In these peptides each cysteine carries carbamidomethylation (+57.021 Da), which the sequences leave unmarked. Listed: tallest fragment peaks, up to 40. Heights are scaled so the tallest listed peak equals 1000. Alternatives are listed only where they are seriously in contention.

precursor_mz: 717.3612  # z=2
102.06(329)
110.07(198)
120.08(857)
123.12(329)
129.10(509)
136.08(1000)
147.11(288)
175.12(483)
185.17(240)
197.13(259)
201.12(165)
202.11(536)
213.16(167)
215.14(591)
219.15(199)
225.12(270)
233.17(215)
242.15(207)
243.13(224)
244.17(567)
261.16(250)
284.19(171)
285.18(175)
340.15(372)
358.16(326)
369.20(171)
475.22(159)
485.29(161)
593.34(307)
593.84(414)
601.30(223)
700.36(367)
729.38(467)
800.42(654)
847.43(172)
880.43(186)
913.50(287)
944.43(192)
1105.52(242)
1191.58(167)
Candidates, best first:
* ELDYLAGAVQ(+0.98)EPK | 0.90
Modifications: deamidation on Q10
Molecular formula: C64H100N14O23
Monoisotopic mass: 1432.7086 Da
Precursor mass error: -0.5 ppm
Share of listed intensity explained: 48%
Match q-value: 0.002
Source protein: Phosphoglycerate kinase (Esi_0151_0005, D8LFP9)
Residues: 222-234
Neutral mass: 1432.708 Da
Stretches of unproven order: E1-L2, G7-E11
Assigned peaks:
immonium Y	136.08
y8	800.42
a2	215.14
y2	244.17
y1-H2O	129.10
y7	729.38
b3-H2O	340.15
a1	102.06
b3	358.16
y1	147.11
y9	913.50
b2-H2O	225.12
b2	243.13
internal-LAG	242.15
y11	1191.58

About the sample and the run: The analysed material came from Ectocarpus siliculosus. Experimental condition: strain: Ec32; material: histones from isolated nuclei; extract: acid-extracted histones, SDS-PAGE gel band, protease digest. Enzymatic digestion was performed using trypsin. Run on Q Exactive HF-X, fragmented with HCD.